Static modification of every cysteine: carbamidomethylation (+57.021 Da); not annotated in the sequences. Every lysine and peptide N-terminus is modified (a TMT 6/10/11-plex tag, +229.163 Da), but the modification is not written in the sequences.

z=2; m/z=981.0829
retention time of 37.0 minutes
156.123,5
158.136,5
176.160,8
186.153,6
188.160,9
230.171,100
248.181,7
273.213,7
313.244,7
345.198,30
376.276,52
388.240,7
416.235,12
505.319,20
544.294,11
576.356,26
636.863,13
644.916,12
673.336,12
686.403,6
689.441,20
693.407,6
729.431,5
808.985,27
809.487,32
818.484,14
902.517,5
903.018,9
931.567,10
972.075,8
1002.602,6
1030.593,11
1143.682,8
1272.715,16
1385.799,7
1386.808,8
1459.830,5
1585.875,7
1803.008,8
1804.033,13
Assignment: DAQEKLELAEK, probability 0.99
Bond coverage: 10 of 10; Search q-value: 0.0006; Neutral mass: 1960.151 Da; Order not shown by the fragments: none
Fragment matches:
230.171 intact tag
345.198 b1
376.276 y1
388.240 a2
416.235 b2
505.319 y2
544.294 b3
576.356 y3
636.863 b7²⁺
644.916 y7²⁺
673.336 b4
686.403 int AQEK
689.441 y4
693.407 b8²⁺
729.431 int EKLE
808.985 y10²⁺
809.487 y10²⁺ isotope
818.484 y5
931.567 y6
972.075 precursor-H2O²⁺
1002.602 a5
1030.593 b5
1143.682 b6
1272.715 b7
1385.799 b8
1386.808 b8 isotope
1585.875 b10

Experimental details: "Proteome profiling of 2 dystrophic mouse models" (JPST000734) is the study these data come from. The sample was prepared from Mus musculus. Sample details: strain: C57BL/6 background; material: tibialis anterior muscle; health: mixed: healthy and Duchenne muscular dystrophy models; time: 80 weeks of age; multiplexed genotypes: wild type, mdx, mdx52 (3 mice each); fraction: IEF fraction 46. The sample was digested using trypsin. The peptide ions were fragmented by HCD; the mass spectrometer was Q Exactive.